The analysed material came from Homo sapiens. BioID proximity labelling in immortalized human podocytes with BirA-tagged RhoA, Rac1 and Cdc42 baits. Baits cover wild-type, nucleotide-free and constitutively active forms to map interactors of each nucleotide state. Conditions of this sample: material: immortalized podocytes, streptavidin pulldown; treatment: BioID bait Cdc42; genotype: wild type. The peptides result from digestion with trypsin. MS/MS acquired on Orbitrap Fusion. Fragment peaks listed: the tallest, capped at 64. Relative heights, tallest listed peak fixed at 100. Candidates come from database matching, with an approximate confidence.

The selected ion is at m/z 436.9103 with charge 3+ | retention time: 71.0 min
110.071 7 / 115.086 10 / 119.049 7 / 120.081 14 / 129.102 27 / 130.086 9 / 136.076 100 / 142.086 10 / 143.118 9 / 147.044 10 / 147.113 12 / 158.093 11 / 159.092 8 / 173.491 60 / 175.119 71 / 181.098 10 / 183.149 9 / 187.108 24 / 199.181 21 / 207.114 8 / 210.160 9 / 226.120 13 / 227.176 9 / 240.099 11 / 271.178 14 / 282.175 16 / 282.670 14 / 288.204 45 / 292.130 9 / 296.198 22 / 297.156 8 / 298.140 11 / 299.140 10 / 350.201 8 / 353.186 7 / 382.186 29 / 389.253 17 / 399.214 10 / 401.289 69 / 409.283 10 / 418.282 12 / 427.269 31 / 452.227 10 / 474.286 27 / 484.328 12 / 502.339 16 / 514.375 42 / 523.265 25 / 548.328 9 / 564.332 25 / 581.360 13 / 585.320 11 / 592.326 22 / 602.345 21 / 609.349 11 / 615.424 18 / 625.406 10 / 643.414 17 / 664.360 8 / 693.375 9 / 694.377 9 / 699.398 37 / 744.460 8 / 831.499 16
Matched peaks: 175.119 -> y1 +R | 288.204 -> y2 +I | 401.289 -> y3 +L | 514.375 -> y4 +L | 643.414 -> y5 +E | 744.460 -> y6 +T | 831.499 -> y7 +S | 292.130 -> b2 +YQ | 158.093 -> y1-NH3 | 271.178 -> y2-NH3 | 625.406 -> y5-H2O | 564.332 -> y9-H2O++ | 136.076 -> imm. Y
Proposed peptide: YQK[Carboxymethyl]STELLIR 75%; else other 25%
Measured neutral mass: 1307.709 Da